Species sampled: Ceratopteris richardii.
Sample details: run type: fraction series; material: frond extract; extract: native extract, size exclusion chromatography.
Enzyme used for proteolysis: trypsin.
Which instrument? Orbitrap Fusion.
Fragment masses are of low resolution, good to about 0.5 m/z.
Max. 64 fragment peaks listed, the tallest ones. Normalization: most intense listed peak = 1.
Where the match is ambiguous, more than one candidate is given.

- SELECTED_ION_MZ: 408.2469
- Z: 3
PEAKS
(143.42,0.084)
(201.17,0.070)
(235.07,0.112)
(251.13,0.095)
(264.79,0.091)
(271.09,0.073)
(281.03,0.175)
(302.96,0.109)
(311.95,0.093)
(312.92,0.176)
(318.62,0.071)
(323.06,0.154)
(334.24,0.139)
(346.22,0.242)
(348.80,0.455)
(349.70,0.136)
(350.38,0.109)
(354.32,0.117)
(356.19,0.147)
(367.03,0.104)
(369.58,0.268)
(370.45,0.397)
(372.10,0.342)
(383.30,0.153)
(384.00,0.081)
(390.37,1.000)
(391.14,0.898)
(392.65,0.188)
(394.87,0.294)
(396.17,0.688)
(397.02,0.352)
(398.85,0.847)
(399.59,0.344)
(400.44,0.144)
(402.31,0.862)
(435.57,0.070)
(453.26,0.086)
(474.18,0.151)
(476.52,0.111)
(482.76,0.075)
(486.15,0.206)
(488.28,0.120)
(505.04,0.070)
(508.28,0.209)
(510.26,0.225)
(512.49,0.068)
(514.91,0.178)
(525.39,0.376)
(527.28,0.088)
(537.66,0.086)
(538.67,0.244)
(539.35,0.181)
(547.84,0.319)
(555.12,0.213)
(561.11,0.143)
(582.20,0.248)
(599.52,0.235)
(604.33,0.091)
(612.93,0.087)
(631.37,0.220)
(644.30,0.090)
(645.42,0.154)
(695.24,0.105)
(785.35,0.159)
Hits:
1. KSAIQAVQHIK (confidence 99%)
Theoretical neutral mass: 1221.7194 Da
Precursor mass error: -0.4 ppm
Explained intensity: 15%
Bond coverage: 5 of 10
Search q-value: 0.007
Order taken from the database: S2-Q5, Q8-H9, I10-K11
Annotation: [(402.31, "parent-H2O+++"), (525.39, "y4"), (547.84, "y10++"), (599.52, "b6"), (383.30, "b4-NH3"), (264.79, "b5++"), (482.76, "b9++")]